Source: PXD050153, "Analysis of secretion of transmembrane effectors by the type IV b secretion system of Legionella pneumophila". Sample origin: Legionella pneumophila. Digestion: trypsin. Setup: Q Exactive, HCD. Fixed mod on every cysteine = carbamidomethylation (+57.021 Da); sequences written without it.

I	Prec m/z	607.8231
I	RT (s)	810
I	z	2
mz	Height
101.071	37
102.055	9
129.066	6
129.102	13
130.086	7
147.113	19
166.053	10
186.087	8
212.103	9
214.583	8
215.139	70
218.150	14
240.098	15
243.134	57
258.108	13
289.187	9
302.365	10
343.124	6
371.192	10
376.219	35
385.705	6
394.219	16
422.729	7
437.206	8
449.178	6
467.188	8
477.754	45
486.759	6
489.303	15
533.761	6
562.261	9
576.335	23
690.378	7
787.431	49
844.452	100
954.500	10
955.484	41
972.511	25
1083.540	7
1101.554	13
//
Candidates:
1. IEQGPNSLSAAK [0.99]
PTMs: none | Precursor error: +1.1 ppm | Intensity explained: 90% | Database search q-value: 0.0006 | Source protein: Lipopolysaccharide transport periplasmic protein LptA (lptA, A0AAN5KP85) | Organism: Legionella pneumophila | Order taken from the database: none
Assigned peaks: 101.071 imm Q; 102.055 imm E; 129.102 y1-H2O; 130.086 y1-NH3; 147.113 y1; 186.087 int(QG); 212.103 int(PN); 215.139 a2; 218.150 y2; 240.098 int(EQ-H2O); 243.134 b2; 258.108 int(EQ); 289.187 y3; 371.192 b3; 376.219 y4; 385.705 y8-NH3²⁺; 394.219 y8²⁺; 422.729 y9²⁺; 477.754 y10-H2O²⁺; 486.759 y10²⁺; 489.303 y5; 576.335 y6; 690.378 y7; 787.431 y8; 844.452 y9; 954.500 y10-H2O; 955.484 y10-NH3; 972.511 y10; 1083.540 y11-H2O; 1101.554 y11